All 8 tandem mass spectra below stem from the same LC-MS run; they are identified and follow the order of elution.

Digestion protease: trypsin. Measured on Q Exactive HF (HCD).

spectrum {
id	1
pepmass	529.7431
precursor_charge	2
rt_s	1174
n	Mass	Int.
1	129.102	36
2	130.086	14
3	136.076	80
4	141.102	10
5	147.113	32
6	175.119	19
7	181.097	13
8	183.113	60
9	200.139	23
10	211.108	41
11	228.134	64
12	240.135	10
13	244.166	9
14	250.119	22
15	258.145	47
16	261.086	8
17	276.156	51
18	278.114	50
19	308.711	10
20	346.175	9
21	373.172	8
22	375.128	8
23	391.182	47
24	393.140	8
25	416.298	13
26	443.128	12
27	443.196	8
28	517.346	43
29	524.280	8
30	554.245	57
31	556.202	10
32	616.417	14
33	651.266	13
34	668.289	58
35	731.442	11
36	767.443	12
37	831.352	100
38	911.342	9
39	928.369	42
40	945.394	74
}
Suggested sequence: LNYNYDEK, 0.99
PTMs: none
Mass error: +0.0 ppm
Share of listed intensity explained: 74%
Fragment annotation:
m/z 147.113: y1+
m/z 276.156: y2+
m/z 391.182: y3+
m/z 554.245: y4+
m/z 668.289: y5+
m/z 831.352: y6+
m/z 945.394: y7+
m/z 228.134: b2+
m/z 129.102: y1-H2O+
m/z 130.086: y1-NH3+
m/z 258.145: y2-H2O+
m/z 373.172: y3-H2O+
m/z 928.369: y7-NH3+
m/z 211.108: b2-NH3+
m/z 200.139: a2+
m/z 250.119: internal-NY-CO
m/z 278.114: internal-NY
m/z 393.140: internal-NYD
m/z 556.202: internal-YNYD
m/z 136.076: imm(Y)

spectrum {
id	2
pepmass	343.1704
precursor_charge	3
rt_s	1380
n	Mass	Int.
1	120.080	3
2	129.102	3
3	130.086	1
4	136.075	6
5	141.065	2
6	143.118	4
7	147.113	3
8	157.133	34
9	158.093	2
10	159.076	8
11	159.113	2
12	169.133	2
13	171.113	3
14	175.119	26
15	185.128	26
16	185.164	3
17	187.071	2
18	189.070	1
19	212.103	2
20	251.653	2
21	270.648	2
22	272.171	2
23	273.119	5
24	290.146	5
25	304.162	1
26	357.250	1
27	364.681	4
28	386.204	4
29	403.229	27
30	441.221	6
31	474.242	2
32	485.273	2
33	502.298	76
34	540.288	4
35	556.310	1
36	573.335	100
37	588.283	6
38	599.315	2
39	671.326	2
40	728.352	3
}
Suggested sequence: DALGMVHER, 0.99
PTMs: none
Mass error: -2.2 ppm
Share of listed intensity explained: 15%
Fragment annotation:
m/z 175.119: y1+
m/z 304.162: y2+
m/z 441.221: y3+
m/z 540.288: y4+
m/z 270.648: y4++
m/z 671.326: y5+
m/z 728.352: y6+
m/z 364.681: y6++
m/z 187.071: b2+
m/z 158.093: y1-NH3+
m/z 159.076: a2+

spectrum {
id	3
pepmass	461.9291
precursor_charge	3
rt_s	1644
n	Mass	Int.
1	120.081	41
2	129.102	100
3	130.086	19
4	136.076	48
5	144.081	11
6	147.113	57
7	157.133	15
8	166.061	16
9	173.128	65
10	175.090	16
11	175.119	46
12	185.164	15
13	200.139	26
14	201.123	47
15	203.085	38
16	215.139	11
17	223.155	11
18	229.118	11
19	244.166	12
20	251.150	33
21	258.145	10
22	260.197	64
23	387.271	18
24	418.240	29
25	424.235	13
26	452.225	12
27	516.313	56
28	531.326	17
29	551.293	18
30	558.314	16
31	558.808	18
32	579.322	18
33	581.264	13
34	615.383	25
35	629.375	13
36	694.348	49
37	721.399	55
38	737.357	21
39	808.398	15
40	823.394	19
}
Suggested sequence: LHQFDKVEIVR, 0.99
PTMs: none
Mass error: -1.1 ppm
Share of listed intensity explained: 24%
Fragment annotation:
m/z 175.119: y1+
m/z 387.271: y3+
m/z 516.313: y4+
m/z 615.383: y5+
m/z 424.235: y10+++
m/z 251.150: b2+
m/z 558.314: y9-H2O++
m/z 558.808: y9-NH3++
m/z 223.155: a2+
m/z 120.081: imm(F)

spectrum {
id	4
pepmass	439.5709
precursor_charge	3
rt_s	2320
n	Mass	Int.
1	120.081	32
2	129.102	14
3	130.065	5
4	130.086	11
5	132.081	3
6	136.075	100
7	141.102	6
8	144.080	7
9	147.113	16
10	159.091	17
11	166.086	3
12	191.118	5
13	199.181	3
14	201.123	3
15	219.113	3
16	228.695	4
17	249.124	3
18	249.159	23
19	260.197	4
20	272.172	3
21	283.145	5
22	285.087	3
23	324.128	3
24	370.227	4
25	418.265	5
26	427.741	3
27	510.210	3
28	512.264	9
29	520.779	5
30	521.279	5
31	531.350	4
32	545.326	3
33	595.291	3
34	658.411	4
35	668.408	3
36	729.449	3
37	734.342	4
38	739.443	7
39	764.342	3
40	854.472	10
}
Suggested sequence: YLWDAHISALK, 0.99
PTMs: none
Mass error: -1.2 ppm
Share of listed intensity explained: 70%
Fragment annotation:
m/z 147.113: y1+
m/z 260.197: y2+
m/z 418.265: y4+
m/z 531.350: y5+
m/z 668.408: y6+
m/z 739.443: y7+
m/z 370.227: y7++
m/z 854.472: y8+
m/z 427.741: y8++
m/z 520.779: y9++
m/z 129.102: y1-H2O+
m/z 130.086: y1-NH3+
m/z 201.123: y4-NH3++
m/z 512.264: y9-NH3++
m/z 249.159: a2+
m/z 324.128: internal-DAH
m/z 510.210: internal-WDAH
m/z 136.075: imm(Y)
m/z 159.091: imm(W)
m/z 521.279: y9++ M+1

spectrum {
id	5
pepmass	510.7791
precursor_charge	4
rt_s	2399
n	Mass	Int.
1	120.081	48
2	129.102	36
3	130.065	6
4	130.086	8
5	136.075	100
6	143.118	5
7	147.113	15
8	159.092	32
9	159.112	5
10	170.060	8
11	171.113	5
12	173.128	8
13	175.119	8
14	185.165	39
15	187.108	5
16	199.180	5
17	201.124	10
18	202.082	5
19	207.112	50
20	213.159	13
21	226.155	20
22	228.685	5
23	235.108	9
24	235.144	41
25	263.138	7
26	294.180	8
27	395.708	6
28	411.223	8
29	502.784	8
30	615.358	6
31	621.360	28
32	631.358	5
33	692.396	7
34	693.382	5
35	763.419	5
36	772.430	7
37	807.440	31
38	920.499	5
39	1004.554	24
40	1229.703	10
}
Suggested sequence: YVSFNSLPKPYLHTVFK, 0.90
PTMs: none
Mass error: -0.4 ppm
Share of listed intensity explained: 67%
Fragment annotation:
m/z 147.113: y1+
m/z 294.180: y2+
m/z 631.358: y5+
m/z 1004.554: y8+
m/z 502.784: y8++
m/z 1229.703: y10+
m/z 615.358: y10++
m/z 772.430: y13++
m/z 263.138: b2+
m/z 129.102: y1-H2O+
m/z 130.086: y1-NH3+
m/z 763.419: y13-H2O++
m/z 235.144: a2+
m/z 159.112: internal-VS-CO
m/z 173.128: internal-SL-CO
m/z 187.108: internal-VS
m/z 201.124: internal-SL
m/z 202.082: internal-NS
m/z 207.112: internal-SF-CO
m/z 226.155: internal-PK
m/z 235.108: internal-SF
m/z 120.081: imm(F)
m/z 136.075: imm(Y)

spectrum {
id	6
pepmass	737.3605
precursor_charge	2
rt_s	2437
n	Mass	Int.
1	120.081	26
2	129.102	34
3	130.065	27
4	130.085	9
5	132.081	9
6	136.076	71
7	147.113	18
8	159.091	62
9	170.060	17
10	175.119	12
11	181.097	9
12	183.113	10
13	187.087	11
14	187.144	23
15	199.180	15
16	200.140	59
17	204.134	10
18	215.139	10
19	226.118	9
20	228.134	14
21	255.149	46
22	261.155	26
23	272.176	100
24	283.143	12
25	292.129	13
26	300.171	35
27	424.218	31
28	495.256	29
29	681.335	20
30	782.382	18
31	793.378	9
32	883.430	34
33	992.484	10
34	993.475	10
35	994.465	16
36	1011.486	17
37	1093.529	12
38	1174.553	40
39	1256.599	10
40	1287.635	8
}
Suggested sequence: WLYQTTWAYGGK, 0.99
PTMs: none
Mass error: -1.6 ppm
Share of listed intensity explained: 63%
Fragment annotation:
m/z 147.113: y1+
m/z 204.134: y2+
m/z 261.155: y3+
m/z 424.218: y4+
m/z 495.256: y5+
m/z 681.335: y6+
m/z 782.382: y7+
m/z 883.430: y8+
m/z 1011.486: y9+
m/z 1174.553: y10+
m/z 1287.635: y11+
m/z 300.171: b2+
m/z 129.102: y1-H2O+
m/z 130.085: y1-NH3+
m/z 993.475: y9-H2O+
m/z 994.465: y9-NH3+
m/z 272.176: a2+
m/z 292.129: internal-YQ
m/z 136.076: imm(Y)
m/z 159.091: imm(W)

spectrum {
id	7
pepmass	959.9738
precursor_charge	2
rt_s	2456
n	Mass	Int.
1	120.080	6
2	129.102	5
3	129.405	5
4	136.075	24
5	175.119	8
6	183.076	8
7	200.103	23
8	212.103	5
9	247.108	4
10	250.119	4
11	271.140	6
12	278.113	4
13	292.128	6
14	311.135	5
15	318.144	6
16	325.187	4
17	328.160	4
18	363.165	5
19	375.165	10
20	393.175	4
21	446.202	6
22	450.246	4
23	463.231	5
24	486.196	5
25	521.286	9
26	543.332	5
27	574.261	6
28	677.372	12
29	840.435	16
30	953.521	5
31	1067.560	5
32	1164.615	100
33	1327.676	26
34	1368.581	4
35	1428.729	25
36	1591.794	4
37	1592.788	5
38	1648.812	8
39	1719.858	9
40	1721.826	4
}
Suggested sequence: AQAGYTYPNIYGVAFQR, 0.99
PTMs: none
Mass error: -2.2 ppm
Share of listed intensity explained: 85%
Fragment annotation:
m/z 175.119: y1+
m/z 450.246: y3+
m/z 521.286: y4+
m/z 677.372: y6+
m/z 840.435: y7+
m/z 953.521: y8+
m/z 1067.560: y9+
m/z 1164.615: y10+
m/z 1327.676: y11+
m/z 1428.729: y12+
m/z 1591.794: y13+
m/z 1648.812: y14+
m/z 1719.858: y15+
m/z 200.103: b2+
m/z 271.140: b3+
m/z 328.160: b4+
m/z 183.076: b2-NH3+
m/z 311.135: b4-NH3+
m/z 574.261: b6-H2O+
m/z 212.103: internal-PN
m/z 292.128: internal-AGY
m/z 325.187: internal-PNI
m/z 375.165: internal-YPN
m/z 393.175: internal-AGYT
m/z 120.080: imm(F)
m/z 136.075: imm(Y)
m/z 1592.788: y13+ M+1

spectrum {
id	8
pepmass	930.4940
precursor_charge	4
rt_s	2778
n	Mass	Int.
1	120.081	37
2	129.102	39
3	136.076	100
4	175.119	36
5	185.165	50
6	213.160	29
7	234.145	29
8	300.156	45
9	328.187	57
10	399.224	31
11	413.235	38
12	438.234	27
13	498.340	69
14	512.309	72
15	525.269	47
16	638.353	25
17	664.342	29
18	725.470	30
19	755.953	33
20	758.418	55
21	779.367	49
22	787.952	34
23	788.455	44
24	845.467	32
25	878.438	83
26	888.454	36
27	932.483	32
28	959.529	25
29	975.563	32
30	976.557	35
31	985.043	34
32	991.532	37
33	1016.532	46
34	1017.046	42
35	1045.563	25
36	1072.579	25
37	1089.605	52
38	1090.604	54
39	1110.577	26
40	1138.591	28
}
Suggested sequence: VLDLAIPVNRPGQLQSFLLSGNQNQQSYLSGFSK, 0.90
PTMs: none
Mass error: -0.3 ppm
Share of listed intensity explained: 39%
Fragment annotation:
m/z 234.145: y2+
m/z 438.234: y4+
m/z 525.269: y5+
m/z 638.353: y6+
m/z 888.454: y8+
m/z 779.367: y14++
m/z 213.160: b2+
m/z 328.187: b3+
m/z 512.309: b5+
m/z 129.102: y1-H2O+
m/z 185.165: a2+
m/z 300.156: internal-DLA
m/z 120.081: imm(F)
m/z 136.076: imm(Y)